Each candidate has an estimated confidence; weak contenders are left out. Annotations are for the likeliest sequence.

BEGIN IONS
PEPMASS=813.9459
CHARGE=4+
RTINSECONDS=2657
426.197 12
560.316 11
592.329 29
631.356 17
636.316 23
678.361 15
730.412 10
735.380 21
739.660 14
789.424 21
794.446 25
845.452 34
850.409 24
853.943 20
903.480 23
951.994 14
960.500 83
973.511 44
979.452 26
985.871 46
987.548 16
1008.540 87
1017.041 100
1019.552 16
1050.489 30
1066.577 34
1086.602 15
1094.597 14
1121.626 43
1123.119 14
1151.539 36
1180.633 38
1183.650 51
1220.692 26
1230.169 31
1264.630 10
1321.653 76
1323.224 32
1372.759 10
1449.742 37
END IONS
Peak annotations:
  636.316 y5
  735.380 y6
  850.409 y7
  979.452 y8
  1050.489 y9
  1151.539 y10
  1264.630 y11
  1321.653 y12
  1449.742 y13
  789.424 y14^2
  853.943 y15^2
  903.480 y16^2
  960.500 y17^2
  1017.041 y18^2
  678.361 y18^3
  1066.577 y19^2
  1123.119 y20^2
  1180.633 y21^2
  1230.169 y22^2
  1323.224 y24^2
  1372.759 y25^2
  985.871 y27^3
  739.660 y27^4
  1019.552 y28^3
  794.446 b8
  1008.540 b10
  1121.626 b11
  1220.692 b12
  951.994 y17-NH3^2
Matches:
1. VPTPNVSVVDLVINVEKKGLTAEDVNEAFR | secure
Modified residues: none; Molecular formula: C144H238N38O47; Share of listed intensity explained: 79%; Bonds covered: 22 of 29; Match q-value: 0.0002; Precursor neutral mass: 3251.754 Da

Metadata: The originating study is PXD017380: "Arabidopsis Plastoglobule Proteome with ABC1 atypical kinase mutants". Sampled organism(s): Arabidopsis thaliana. Digestion was done with trypsin. MS instrument: Q Exactive.